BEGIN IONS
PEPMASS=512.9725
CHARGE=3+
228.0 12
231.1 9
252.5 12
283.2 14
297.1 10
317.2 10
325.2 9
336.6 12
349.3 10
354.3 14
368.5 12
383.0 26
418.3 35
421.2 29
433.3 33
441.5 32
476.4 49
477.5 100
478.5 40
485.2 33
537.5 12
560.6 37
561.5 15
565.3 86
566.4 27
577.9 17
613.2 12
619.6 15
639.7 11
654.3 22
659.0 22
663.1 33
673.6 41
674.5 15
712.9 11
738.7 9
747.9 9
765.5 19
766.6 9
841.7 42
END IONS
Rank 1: VIYALLVSLFGDVK
Assignment confidence: 0.90
Other contenders: -
Formula: C75H121N15O19 | Monoisotopic mass: 1535.8963 Da | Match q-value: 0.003 | Species: Arabidopsis thaliana | Observed mass: 1535.896 Da | Order not fixed by the main ion series: V1-I2, Y3-L6, S8-L9, G11-K14
Fragment annotation:
mz,ion
283.2,y5++
418.3,y4
560.6,b10++ or b5
565.3,y5
566.4,y5 M+1
663.1,y12++
673.6,b6
674.5,b6 M+1
765.5,y7
766.6,y7 M+1

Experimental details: Sample species: Arabidopsis thaliana. Protease used: trypsin. Data were collected on LTQ Orbitrap Velos. Expect fragment mass errors of up to 0.5 m/z.